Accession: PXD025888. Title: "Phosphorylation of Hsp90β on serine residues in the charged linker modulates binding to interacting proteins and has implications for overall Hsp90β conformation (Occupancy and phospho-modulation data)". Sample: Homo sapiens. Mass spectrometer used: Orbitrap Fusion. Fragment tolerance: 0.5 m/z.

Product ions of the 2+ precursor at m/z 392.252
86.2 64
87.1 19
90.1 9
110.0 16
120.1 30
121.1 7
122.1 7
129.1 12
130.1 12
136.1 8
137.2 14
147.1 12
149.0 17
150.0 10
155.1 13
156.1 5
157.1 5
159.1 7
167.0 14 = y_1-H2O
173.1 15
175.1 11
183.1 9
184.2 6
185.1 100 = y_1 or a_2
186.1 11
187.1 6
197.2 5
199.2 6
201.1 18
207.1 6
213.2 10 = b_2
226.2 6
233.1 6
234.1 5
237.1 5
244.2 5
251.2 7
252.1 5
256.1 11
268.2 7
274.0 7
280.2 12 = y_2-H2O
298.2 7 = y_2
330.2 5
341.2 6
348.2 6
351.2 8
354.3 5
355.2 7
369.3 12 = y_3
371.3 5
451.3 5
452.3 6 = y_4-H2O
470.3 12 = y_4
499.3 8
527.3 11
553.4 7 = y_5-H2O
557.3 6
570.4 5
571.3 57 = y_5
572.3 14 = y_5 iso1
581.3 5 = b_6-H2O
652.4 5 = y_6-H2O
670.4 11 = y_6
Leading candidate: LVTTALR(+10)
How sure: very high
Modifications: a heavy SILAC label on R7; Monoisotopic mass: 782.4890 Da; Matched intensity: 35%; Bonds covered: 5 of 6; Observed mass: 782.489 Da; Residues whose order the peaks leave open: L6-R7